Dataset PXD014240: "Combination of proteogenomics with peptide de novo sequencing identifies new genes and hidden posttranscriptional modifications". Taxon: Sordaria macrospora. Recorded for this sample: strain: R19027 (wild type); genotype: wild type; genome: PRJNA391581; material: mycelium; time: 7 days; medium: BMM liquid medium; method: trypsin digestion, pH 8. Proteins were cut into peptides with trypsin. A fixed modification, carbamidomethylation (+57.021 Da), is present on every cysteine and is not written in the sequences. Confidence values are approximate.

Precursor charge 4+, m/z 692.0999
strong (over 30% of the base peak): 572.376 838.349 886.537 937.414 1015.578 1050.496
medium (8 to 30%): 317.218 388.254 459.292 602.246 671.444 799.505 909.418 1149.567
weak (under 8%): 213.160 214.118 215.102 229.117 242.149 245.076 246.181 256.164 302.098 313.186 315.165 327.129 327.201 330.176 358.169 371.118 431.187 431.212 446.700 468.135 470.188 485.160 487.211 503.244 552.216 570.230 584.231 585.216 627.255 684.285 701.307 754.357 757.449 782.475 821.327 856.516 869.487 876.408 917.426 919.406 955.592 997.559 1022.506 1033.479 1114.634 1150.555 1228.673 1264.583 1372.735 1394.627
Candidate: VDHSMGPNVLVDEGSNVESQVLAAAVK - confident
Precursor error: +0.1 ppm | Backbone bonds with an ion: 20 of 26 | From protein: ACT domain-containing protein (SMACR_08524, A0A8S8ZFD9) | Residues: 242-268
Interpreted peaks: 213.16 internal VL, 214.12 internal NV, 215.10 b2, 229.12 internal VE, 242.15 internal AAV, 245.08 internal DE, 246.18 y2, 256.16 internal LAA, 302.10 internal DEG, 313.19 internal AAAV, 315.17 internal SQV, 317.22 y3, 327.20 internal NVL, 358.17 internal GSNV, 388.25 y4, 459.29 y5, 552.22 b5-H2O, 570.23 b5, 572.38 y6, 627.26 b6, 671.44 y7, 782.48 y8-NH3, 799.51 y8, 821.33 b8-NH3, 838.35 b8, 886.54 y9, 909.42 a9, 919.41 b9-H2O, 937.41 b9, 997.56 y10-H2O, 1015.58 y10, 1022.51 a10, 1033.48 b10-NH3, 1050.50 b10, 1114.63 y11, 1149.57 b11, 1228.67 y12, 1264.58 b12, 1372.74 y14